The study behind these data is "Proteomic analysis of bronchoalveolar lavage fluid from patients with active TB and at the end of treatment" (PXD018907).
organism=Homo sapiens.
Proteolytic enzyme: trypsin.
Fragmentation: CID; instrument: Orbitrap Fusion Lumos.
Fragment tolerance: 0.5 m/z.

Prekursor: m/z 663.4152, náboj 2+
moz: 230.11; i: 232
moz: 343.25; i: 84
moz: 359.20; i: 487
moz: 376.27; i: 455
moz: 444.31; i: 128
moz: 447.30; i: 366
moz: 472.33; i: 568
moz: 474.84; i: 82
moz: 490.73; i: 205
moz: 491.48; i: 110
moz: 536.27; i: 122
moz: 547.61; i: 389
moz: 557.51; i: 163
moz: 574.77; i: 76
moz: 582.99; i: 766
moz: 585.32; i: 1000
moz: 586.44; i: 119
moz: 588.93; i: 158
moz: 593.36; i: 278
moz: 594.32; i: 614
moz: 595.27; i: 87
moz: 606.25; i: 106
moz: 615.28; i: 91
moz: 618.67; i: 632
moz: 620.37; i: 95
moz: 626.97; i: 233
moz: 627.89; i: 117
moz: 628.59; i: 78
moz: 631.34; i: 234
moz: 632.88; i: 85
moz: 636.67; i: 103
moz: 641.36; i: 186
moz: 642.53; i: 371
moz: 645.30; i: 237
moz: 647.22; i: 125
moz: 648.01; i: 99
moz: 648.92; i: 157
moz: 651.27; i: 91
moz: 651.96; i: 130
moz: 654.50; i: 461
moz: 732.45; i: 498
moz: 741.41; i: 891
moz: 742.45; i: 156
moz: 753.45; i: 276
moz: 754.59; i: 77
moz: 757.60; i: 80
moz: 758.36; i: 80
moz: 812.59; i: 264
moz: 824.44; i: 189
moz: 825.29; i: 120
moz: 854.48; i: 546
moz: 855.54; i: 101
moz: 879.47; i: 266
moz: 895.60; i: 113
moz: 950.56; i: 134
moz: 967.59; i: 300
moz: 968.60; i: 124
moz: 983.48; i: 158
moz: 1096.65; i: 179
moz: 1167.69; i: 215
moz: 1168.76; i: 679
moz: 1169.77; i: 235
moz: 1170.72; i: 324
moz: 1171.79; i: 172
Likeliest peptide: (+229.16)-ELLFFAK(+229.16)
P(correct): 99%
PTMs: a TMT 6/10/11-plex tag on the N-terminus and a TMT 6/10/11-plex tag on K7 | Calculated mass: 1324.8161 Da | Precursor mass error: -0.2 ppm | Share of listed intensity explained: 46% | Cleavages seen: 6 of 6 | Protein: Albumin (ALB, P02768) | Species: Homo sapiens | Neutral mass: 1324.816 Da | Stretches of unproven order: none
Peaks accounted for:
ion	m/z
b1	359.20
y1	376.27
a2	444.31
y2	447.30
b2	472.33
a3	557.51
b3	585.32
b3+i	586.44
y3	594.32
y3+i	595.27
precursor-H2O(2+)	654.50
b4	732.45
y4	741.41
y4+i	742.45
y5	854.48
y5+i	855.54
b5	879.47
b6	950.56
y6	967.59
y6+i	968.60